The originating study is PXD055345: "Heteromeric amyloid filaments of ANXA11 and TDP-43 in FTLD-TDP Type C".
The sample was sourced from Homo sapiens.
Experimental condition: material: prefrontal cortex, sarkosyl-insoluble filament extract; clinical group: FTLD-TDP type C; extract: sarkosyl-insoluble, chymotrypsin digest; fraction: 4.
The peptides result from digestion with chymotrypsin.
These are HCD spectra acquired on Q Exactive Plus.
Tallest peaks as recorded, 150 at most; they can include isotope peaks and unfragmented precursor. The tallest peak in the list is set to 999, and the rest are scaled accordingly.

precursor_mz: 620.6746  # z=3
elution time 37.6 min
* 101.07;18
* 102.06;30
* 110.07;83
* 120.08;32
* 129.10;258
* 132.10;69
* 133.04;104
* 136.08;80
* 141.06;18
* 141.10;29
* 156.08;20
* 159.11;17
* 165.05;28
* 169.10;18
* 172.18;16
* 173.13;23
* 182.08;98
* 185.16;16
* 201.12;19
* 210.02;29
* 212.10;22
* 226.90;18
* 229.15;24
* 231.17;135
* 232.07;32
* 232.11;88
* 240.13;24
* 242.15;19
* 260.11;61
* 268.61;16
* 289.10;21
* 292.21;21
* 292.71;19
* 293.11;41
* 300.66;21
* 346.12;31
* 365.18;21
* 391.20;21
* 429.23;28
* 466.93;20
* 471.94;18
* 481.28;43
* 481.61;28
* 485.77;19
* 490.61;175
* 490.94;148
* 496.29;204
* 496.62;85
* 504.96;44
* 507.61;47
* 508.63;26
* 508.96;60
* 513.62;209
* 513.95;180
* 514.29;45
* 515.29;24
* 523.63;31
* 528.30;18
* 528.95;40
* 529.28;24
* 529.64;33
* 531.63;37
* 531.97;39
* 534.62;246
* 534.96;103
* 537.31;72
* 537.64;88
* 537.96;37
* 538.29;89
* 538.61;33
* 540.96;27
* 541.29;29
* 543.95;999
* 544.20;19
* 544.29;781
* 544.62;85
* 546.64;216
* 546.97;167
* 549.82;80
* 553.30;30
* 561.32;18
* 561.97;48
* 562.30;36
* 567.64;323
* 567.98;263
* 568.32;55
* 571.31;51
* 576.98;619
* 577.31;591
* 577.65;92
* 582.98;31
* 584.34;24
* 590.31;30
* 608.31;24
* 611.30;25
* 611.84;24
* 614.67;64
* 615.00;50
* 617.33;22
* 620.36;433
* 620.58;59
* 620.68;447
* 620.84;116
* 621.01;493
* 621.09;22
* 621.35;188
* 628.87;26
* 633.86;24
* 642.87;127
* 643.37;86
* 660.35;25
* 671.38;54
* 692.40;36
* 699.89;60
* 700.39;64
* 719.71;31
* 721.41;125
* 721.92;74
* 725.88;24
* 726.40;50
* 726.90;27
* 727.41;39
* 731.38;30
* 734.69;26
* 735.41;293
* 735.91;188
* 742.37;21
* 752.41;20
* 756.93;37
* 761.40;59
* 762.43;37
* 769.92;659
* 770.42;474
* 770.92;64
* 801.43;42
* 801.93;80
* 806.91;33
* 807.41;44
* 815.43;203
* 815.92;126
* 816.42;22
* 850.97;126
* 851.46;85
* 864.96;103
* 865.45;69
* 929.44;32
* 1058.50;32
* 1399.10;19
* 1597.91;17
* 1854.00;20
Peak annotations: y1 +L 132.10 | y2 +V 231.17 | y3 +C(cam) 391.20 | b5++ 300.66 | b6++ +E 365.18 | b7++ +K 429.23 | b8++ +I 485.77 | b9++ +K 549.82 | b11++ +SV 642.87 | b12++ +G 671.38 | b13++ +G 699.89 | b14++ +A 735.41 | b15++ +C(cam) 815.43 | b16++ +V 864.96 | b10-H2O++ 584.34 | b11-H2O++ 633.86 | b15-NH3++ 806.91 | prec-H2O+++ 614.67 | prec+++ 620.68 | immonium E 102.06 | immonium C(cam) 133.04 | prec-H2O+++ 13C 615.00 | prec+++ 13C 621.01 | b11++ 13C 643.37 | b13++ 13C 700.39 | b14++ 13C 735.91 | b15-NH3++ 13C 807.41 | b15++ 13C 815.92 | b16++ 13C 865.45
Peptide call: SRRAEEKIKSVGGAC(cam)VL, very high
Molecular formula: C77H138N26O25S | Mass error: -1.5 ppm | Bonds covered: 11 of 16 | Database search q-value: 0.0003 | Species: Homo sapiens | Observed mass: 1859.002 Da | Residues whose order the peaks leave open: S1-E5, S10-V11